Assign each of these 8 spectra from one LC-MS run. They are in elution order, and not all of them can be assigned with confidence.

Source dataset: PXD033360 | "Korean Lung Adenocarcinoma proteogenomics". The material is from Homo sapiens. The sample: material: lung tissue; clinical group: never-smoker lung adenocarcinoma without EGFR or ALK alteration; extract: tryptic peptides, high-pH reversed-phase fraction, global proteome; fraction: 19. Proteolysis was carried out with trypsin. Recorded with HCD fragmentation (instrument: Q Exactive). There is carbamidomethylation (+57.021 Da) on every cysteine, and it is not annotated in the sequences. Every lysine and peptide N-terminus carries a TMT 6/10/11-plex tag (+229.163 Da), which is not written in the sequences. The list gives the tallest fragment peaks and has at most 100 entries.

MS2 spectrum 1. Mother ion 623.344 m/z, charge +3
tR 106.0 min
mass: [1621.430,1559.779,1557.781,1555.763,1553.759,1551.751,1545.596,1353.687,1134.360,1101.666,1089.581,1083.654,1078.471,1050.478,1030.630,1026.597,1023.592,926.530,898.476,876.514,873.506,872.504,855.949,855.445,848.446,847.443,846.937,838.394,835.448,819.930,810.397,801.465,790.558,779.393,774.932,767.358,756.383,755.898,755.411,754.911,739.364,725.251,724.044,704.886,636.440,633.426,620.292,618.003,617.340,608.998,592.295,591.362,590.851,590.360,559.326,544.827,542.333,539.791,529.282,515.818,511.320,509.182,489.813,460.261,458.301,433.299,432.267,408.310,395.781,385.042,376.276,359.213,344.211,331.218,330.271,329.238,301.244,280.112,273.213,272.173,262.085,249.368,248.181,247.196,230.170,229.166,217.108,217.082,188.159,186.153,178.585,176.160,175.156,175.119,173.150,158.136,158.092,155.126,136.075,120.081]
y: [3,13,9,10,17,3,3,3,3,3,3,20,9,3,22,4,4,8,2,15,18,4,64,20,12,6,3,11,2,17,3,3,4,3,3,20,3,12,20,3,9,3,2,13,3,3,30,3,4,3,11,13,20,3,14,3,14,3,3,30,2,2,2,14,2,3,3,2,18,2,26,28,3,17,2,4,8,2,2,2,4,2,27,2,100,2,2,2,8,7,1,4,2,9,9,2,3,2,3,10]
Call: ETCFAE(-h2o)EGKK (55%); or ETCFAEE(-h2o)GKK (35%)
What each peak is under the best match:
  376.276 y(1) +K
  790.558 y(3) +GK
  395.781 y(3)^2+
  1030.630 y(5) +E(-h2o)E
  515.818 y(5)^2+
  1101.666 y(6) +A
  704.886 y(8)^2+ +CF
  755.411 y(9)^2+ +T
  359.213 b(1) +E
  460.261 b(2) +T
  620.292 b(3) +C
  767.358 b(4) +F
  838.394 b(5) +A
  1078.471 b(7) +E(-h2o)E
  1083.654 y(6)-H2O
  542.333 y(6)-H2O^2+
  331.218 a(1)
  432.267 a(2)
  592.295 a(3)
  739.364 a(4)
  810.397 a(5)
  1050.478 a(7)
  617.340 p-H2O^3+
  120.081 immonium F
  230.170 intact tag

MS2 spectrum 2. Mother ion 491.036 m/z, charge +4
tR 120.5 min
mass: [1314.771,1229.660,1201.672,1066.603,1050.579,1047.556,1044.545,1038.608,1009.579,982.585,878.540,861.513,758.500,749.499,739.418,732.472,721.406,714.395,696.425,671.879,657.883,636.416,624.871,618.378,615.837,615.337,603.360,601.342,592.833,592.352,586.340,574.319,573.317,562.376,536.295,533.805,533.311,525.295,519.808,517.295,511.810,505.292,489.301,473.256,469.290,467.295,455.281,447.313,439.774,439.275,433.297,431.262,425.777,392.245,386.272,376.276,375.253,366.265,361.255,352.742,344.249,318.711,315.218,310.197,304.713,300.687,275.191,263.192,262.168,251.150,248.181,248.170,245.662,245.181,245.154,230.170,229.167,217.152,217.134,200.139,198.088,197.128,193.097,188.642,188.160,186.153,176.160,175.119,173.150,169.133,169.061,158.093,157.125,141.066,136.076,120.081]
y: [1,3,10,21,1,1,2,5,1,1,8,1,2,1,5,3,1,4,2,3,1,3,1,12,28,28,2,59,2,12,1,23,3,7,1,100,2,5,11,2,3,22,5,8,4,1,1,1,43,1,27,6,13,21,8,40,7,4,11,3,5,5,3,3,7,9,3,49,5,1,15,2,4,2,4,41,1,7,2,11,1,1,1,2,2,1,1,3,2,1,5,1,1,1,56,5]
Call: RHLIEMGYLQGGK selected as M+1 (99%)
Calculated monoisotopic mass: 1959.1130 Da; Matched intensity: 58%
What each peak is:
  376.276 y(1) +K
  188.642 y(1)^2+
  433.297 y(2) +G
  217.152 y(2)^2+
  245.662 y(3)^2+ +G
  618.378 y(4) +Q
  386.272 b(1) +R
  262.168 b(2)^2+ +H
  636.416 b(3) +L
  318.711 b(3)^2+
  749.499 b(4) +I
  375.253 b(4)^2+
  878.540 b(5) +E
  439.774 b(5)^2+
  1009.579 b(6) +M
  505.292 b(6)^2+
  1066.603 b(7) +G
  533.805 b(7)^2+
  1229.660 b(8) +Y
  615.337 b(8)^2+
  671.879 b(9)^2+ +L
  310.197 b(3)-NH3^2+
  732.472 b(4)-NH3
  861.513 b(5)-NH3
  431.262 b(5)-NH3^2+
  525.295 b(7)-NH3^2+
  1038.608 a(7)
  1201.672 a(8)
  251.150 internal-HL
  136.076 immonium Y
  230.170 intact tag
  615.837 b(8)^2+ isotope

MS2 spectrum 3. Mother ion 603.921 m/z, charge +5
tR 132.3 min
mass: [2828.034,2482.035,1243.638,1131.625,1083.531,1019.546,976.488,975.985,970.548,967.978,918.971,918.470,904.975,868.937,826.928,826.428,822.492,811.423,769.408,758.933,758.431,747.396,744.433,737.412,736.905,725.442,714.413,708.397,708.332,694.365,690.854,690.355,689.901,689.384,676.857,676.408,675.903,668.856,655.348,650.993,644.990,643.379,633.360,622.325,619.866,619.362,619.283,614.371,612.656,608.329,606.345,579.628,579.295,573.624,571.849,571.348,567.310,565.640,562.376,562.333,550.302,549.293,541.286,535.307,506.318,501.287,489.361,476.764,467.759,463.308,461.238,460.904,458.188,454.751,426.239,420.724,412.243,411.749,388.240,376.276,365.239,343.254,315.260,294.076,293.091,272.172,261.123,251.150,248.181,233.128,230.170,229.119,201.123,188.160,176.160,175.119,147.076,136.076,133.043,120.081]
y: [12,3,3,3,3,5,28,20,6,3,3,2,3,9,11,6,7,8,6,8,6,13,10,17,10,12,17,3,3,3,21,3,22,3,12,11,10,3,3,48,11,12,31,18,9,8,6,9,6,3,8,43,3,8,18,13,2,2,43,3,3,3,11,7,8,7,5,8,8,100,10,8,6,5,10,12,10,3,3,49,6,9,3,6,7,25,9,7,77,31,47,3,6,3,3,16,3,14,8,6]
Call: LYHAHTYQHLQDVDIEPYVSK selected as M+1 (99%)
Calculated monoisotopic mass: 3013.5704 Da; Matched intensity: 56%
What each peak is:
  376.276 y(1) +K
  463.308 y(2) +S
  562.376 y(3) +V
  725.442 y(4) +Y
  822.492 y(5) +P
  411.749 y(5)^2+
  343.254 b(1) +L
  506.318 b(2) +Y
  643.379 b(3) +H
  714.413 b(4) +A
  426.239 b(5)^2+ +H
  476.764 b(6)^2+ +T
  1243.638 b(8) +YQ
  622.325 b(8)^2+
  690.854 b(9)^2+ +H
  460.904 b(9)^3+
  747.396 b(10)^2+ +L
  811.423 b(11)^2+ +Q
  541.286 b(11)^3+
  868.937 b(12)^2+ +D
  579.628 b(12)^3+
  918.470 b(13)^2+ +V
  612.656 b(13)^3+
  975.985 b(14)^2+ +D
  650.993 b(14)^3+
  467.759 b(6)-H2O^2+
  549.293 b(7)-H2O^2+
  315.260 a(1)
  201.123 internal-DI-CO
  229.119 internal-DI
  233.128 internal-PY-CO
  251.150 internal-HL
  261.123 internal-PY
  458.188 internal-QDVD
  136.076 immonium Y
  230.170 intact tag
  461.238 b(9)^3+ isotope
  918.971 b(13)^2+ isotope
  976.488 b(14)^2+ isotope

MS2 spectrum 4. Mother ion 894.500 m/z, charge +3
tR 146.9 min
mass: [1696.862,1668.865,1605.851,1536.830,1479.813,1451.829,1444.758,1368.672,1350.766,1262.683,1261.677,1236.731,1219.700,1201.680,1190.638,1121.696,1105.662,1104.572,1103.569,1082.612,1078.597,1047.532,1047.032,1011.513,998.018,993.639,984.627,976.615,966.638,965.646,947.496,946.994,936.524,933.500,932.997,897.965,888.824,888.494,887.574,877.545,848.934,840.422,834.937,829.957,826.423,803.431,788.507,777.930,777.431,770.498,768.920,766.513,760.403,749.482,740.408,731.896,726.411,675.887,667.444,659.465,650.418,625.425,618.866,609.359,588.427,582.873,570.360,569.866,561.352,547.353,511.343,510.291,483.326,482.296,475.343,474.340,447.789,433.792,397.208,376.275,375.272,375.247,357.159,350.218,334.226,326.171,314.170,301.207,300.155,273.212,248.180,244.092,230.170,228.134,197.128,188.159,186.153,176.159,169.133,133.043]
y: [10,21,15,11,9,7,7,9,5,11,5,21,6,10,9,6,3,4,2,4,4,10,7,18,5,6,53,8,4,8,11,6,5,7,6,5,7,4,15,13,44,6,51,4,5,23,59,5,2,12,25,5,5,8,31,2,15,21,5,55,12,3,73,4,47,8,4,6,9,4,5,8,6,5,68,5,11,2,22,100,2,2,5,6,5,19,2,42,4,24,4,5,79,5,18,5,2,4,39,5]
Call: APLRVQVQDNEGCPVEALVK selected as M+1 (99%)
Calculated monoisotopic mass: 2679.4784 Da; Matched intensity: 82%
What each peak is:
  376.275 y(1) +K
  475.343 y(2) +V
  588.427 y(3) +L
  659.465 y(4) +A
  788.507 y(5) +E
  887.574 y(6) +V
  984.627 y(7) +P
  1201.680 y(9) +GC
  1444.758 y(11) +NE
  1190.638 y(19)^2+
  301.207 b(1) +A
  511.343 b(3) +PL
  667.444 b(4) +R
  334.226 b(4)^2+
  766.513 b(5) +V
  447.789 b(6)^2+ +Q
  993.639 b(7) +V
  1121.696 b(8) +Q
  561.352 b(8)^2+
  1236.731 b(9) +D
  618.866 b(9)^2+
  1350.766 b(10) +N
  675.887 b(10)^2+
  1479.813 b(11) +E
  740.408 b(11)^2+
  1536.830 b(12) +G
  768.920 b(12)^2+
  1696.862 b(13) +C
  848.934 b(13)^2+
  946.994 b(15)^2+ +PV
  1011.513 b(16)^2+ +E
  1047.032 b(17)^2+ +A
  1103.569 b(18)^2+ +L
  770.498 y(5)-H2O
  650.418 b(4)-NH3
  749.482 b(5)-NH3
  375.247 b(5)-NH3^2+
  877.545 b(6)-NH3
  976.615 b(7)-NH3
  1219.700 b(9)-NH3
  731.896 b(11)-NH3^2+
  760.403 b(12)-NH3^2+
  840.422 b(13)-NH3^2+
  273.212 a(1)
  965.646 a(7)
  1668.865 a(13)
  888.494 p-NH3^3+
  169.133 internal-PV-CO
  197.128 internal-PV
  228.134 internal-VQ
  244.092 internal-QD
  300.155 internal-VEA
  314.170 internal-EAL
  326.171 internal-PVE
  357.159 internal-CPV
  397.208 internal-PVEA
  510.291 internal-PVEAL
  609.359 internal-PVEALV
  133.043 immonium C(cam)
  230.170 intact tag
  888.824 p-NH3^3+ isotope
  947.496 b(15)^2+ isotope
  1047.532 b(17)^2+ isotope

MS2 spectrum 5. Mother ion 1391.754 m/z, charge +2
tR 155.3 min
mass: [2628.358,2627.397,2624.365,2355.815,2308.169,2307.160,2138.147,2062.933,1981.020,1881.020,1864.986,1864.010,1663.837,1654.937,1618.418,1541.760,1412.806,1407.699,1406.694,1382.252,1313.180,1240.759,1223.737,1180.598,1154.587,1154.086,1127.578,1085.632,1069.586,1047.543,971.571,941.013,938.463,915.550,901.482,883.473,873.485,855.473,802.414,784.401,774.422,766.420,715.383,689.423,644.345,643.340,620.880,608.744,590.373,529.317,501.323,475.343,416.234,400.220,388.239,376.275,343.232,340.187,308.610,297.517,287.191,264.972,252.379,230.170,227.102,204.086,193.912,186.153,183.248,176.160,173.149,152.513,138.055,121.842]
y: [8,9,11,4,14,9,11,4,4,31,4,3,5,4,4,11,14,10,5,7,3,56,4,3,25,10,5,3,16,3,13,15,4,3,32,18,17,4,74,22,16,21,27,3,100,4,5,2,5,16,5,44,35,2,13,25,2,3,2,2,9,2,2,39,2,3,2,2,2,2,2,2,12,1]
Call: GEIDASVPELEGDLRGPQVDVK selected as M+1 (99%)
Calculated monoisotopic mass: 2780.4962 Da; Matched intensity: 82%
What each peak is:
  376.275 y(1) +K
  475.343 y(2) +V
  590.373 y(3) +D
  971.571 y(7)
  1240.759 y(9) +LR
  1412.806 y(11) +GD
  1654.937 y(13) +LE
  1881.020 y(15) +PE
  941.013 y(15)^2+
  2138.147 y(18) +ASV
  1069.586 y(18)^2+
  287.191 b(1) +G
  416.234 b(2) +E
  529.317 b(3) +I
  644.345 b(4) +D
  715.383 b(5) +A
  802.414 b(6) +S
  901.482 b(7) +V
  1127.578 b(9) +PE
  1541.760 b(13)
  2307.160 b(20)
  1154.086 b(20)^2+
  1223.737 y(9)-NH3
  1864.010 y(15)-NH3
  784.401 b(6)-H2O
  883.473 b(7)-H2O
  388.239 a(2)
  501.323 a(3)
  774.422 a(6)
  873.485 a(7)
  1382.252 p-H2O^2+
  227.102 internal-PE
  340.187 internal-PEL
  230.170 intact tag
  1154.587 b(20)^2+ isotope
  2308.169 b(20) isotope

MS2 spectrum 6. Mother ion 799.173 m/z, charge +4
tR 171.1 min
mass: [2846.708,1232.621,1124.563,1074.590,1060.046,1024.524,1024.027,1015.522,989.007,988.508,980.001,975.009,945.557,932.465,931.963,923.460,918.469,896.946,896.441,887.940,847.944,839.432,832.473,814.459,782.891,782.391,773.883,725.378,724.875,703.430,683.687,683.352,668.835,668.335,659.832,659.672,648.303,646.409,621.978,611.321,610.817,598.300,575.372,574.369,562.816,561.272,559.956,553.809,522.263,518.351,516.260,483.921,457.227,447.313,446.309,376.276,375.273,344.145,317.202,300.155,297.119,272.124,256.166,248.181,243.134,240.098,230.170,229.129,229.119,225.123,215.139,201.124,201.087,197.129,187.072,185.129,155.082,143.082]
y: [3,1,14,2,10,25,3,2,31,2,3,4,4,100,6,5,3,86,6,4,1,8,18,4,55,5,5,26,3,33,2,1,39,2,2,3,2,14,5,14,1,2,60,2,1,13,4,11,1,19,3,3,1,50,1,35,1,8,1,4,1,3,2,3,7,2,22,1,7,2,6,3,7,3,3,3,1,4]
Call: SEDSTKDDIDLDALAAEIEGAGAAK selected as M+1 (99%)
Calculated monoisotopic mass: 3191.6654 Da; Matched intensity: 90%
What each peak is:
  376.276 y(1) +K
  447.313 y(2) +A
  518.351 y(3) +A
  575.372 y(4) +G
  646.409 y(5) +A
  703.430 y(6) +G
  832.473 y(7) +E
  945.557 y(8) +I
  1074.590 y(9) +E
  317.202 b(1) +S
  561.272 b(3) +ED
  648.303 b(4) +S
  553.809 b(6)^2+ +TK
  611.321 b(7)^2+ +D
  668.835 b(8)^2+ +D
  725.378 b(9)^2+ +I
  782.891 b(10)^2+ +D
  839.432 b(11)^2+ +L
  896.946 b(12)^2+ +D
  932.465 b(13)^2+ +A
  989.007 b(14)^2+ +L
  1024.524 b(15)^2+ +A
  1060.046 b(16)^2+ +A
  1124.563 b(17)^2+ +E
  814.459 y(7)-H2O
  659.832 b(8)-H2O^2+
  773.883 b(10)-H2O^2+
  887.940 b(12)-H2O^2+
  923.460 b(13)-H2O^2+
  980.001 b(14)-H2O^2+
  1015.522 b(15)-H2O^2+
  143.082 internal-AA
  185.129 internal-AL
  187.072 internal-DA
  201.087 internal-AE
  201.124 internal-DI-CO
  215.139 internal-EI-CO
  225.123 internal-EI-H2O
  229.119 internal-DI
  243.134 internal-EI
  256.166 internal-ALA
  272.124 internal-AAE
  300.155 internal-LDA
  344.145 internal-DDI
  457.227 internal-DIDL
  230.170 intact tag

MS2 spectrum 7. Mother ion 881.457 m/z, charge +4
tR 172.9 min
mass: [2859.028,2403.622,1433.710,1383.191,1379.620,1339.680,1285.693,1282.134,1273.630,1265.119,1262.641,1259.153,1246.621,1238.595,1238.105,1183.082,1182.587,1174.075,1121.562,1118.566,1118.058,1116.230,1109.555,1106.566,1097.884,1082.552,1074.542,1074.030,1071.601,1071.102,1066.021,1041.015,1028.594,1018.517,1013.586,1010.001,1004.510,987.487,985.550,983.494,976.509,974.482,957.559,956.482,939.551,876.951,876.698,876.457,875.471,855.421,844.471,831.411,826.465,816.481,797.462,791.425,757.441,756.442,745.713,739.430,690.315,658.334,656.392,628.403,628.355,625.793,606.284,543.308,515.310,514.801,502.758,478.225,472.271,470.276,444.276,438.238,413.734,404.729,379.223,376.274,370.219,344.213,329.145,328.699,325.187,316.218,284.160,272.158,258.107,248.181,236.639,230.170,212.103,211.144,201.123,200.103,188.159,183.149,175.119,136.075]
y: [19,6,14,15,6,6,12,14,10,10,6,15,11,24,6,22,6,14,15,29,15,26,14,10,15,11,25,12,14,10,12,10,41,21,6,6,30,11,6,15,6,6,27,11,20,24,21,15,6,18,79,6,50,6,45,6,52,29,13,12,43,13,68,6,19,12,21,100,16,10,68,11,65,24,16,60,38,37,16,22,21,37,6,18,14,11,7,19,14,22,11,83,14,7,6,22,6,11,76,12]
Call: NQALTSLAQEAQALKDEMDELRQSSER selected as M+3 (98%)
Calculated monoisotopic mass: 3518.8041 Da; Matched intensity: 65%
What each peak is:
  175.119 y(1) +R
  478.225 y(4) +SSE
  606.284 y(5) +Q
  875.471 y(7) +LR
  438.238 y(7)^2+
  1004.510 y(8) +E
  502.758 y(8)^2+
  625.793 y(10)^2+ +MD
  1379.620 y(11) +E
  690.315 y(11)^2+
  1018.517 y(15)^2+
  1082.552 y(16)^2+ +Q
  1118.058 y(17)^2+ +A
  745.713 y(17)^3+
  1182.587 y(18)^2+ +E
  1246.621 y(19)^2+ +Q
  831.411 y(19)^3+
  1282.134 y(20)^2+ +A
  344.213 b(1) +N
  472.271 b(2) +Q
  543.308 b(3) +A
  656.392 b(4) +L
  757.441 b(5) +T
  844.471 b(6) +S
  957.559 b(7) +L
  1028.594 b(8) +A
  1285.693 b(10) +QE
  1013.586 b(15)^2+
  1071.102 b(16)^2+ +D
  987.487 y(8)-NH3
  974.482 y(14)-NH3^2+
  1010.001 y(15)-NH3^2+
  1074.030 y(16)-NH3^2+
  1109.555 y(17)-NH3^2+
  1174.075 y(18)-NH3^2+
  1238.105 y(19)-NH3^2+
  1273.630 y(20)-NH3^2+
  739.430 b(5)-H2O
  826.465 b(6)-H2O
  939.551 b(7)-H2O
  316.218 a(1)
  444.276 a(2)
  515.310 a(3)
  816.481 a(6)
  876.457 p-NH3^4+
  200.103 internal-QA
  201.123 internal-SL
  258.107 internal-QE
  272.158 internal-SLA
  329.145 internal-AQE
  230.170 intact tag
  1071.601 b(16)^2+ isotope
  1118.566 y(17)^2+ isotope
  1183.082 y(18)^2+ isotope

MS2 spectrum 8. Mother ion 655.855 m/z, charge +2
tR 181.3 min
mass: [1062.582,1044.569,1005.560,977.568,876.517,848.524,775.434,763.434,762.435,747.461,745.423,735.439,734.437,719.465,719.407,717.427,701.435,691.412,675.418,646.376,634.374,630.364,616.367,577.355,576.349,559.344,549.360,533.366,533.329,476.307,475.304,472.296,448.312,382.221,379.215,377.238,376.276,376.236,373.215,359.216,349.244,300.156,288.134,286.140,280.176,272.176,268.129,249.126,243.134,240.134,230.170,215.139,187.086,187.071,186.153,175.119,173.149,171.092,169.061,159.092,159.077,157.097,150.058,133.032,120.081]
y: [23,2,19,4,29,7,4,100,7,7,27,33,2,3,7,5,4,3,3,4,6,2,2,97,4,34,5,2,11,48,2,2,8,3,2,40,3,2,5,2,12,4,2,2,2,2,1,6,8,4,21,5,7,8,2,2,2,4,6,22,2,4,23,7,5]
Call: FVTWIEGVM (99%)
Calculated monoisotopic mass: 1309.6943 Da; Matched intensity: 82%; Peptide ends: one end was not made by the enzyme
What each peak is:
  150.058 y(1) +M
  249.126 y(2) +V
  377.238 b(1) +F
  476.307 b(2) +V
  577.355 b(3) +T
  763.434 b(4) +W
  876.517 b(5) +I
  1005.560 b(6) +E
  1062.582 b(7) +G
  559.344 b(3)-H2O
  745.423 b(4)-H2O
  1044.569 b(7)-H2O
  349.244 a(1)
  448.312 a(2)
  549.360 a(3)
  735.439 a(4)
  848.524 a(5)
  977.568 a(6)
  157.097 internal-GV
  159.077 internal-EG-CO
  169.061 internal-EG-H2O
  187.071 internal-EG
  215.139 internal-IE-CO
  243.134 internal-IE
  268.129 internal-EGV-H2O
  286.140 internal-EGV
  288.134 internal-TW
  300.156 internal-IEG
  120.081 immonium F
  159.092 immonium W
  230.170 intact tag